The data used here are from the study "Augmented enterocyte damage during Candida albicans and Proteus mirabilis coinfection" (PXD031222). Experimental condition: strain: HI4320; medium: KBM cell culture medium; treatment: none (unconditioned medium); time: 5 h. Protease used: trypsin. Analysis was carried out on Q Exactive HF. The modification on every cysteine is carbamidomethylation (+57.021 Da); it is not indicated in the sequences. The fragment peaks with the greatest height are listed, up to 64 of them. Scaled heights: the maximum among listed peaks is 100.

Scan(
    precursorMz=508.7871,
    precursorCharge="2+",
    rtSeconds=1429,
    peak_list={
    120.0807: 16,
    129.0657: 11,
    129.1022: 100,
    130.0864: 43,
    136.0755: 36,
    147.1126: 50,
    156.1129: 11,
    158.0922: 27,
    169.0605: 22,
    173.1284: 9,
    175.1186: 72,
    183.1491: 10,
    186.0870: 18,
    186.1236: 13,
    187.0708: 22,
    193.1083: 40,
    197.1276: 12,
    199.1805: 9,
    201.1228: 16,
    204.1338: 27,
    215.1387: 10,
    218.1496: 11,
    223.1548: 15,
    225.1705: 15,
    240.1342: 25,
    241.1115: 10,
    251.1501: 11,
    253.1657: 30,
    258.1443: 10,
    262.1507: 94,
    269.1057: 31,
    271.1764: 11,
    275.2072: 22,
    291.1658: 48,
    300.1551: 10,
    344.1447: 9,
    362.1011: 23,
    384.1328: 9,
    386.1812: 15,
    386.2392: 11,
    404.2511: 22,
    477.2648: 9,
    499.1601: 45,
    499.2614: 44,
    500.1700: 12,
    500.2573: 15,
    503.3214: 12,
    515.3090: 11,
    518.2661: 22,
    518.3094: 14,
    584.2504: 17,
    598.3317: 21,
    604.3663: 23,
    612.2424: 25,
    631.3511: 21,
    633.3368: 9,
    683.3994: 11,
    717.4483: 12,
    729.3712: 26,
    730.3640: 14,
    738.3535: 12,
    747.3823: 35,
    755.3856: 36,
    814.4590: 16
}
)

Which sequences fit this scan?
  LRNDVMLR: secure

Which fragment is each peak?
y1 (175.1186), b4 (499.2614), y6 (747.3823), b2-NH3 (253.1657), y1-NH3 (158.0922), b6 (729.3712), b5 (598.3317), y4 (518.3094), y2-NH3 (271.1764), y5 (633.3368)
Likely also present: HMDDIISGK (2+), giving y1 (147.1126), y2 (204.1338), b2 (269.1057), y3 (291.1658), b3 (384.1328), y4 (404.2511), b4 (499.1601), b5 (612.2424)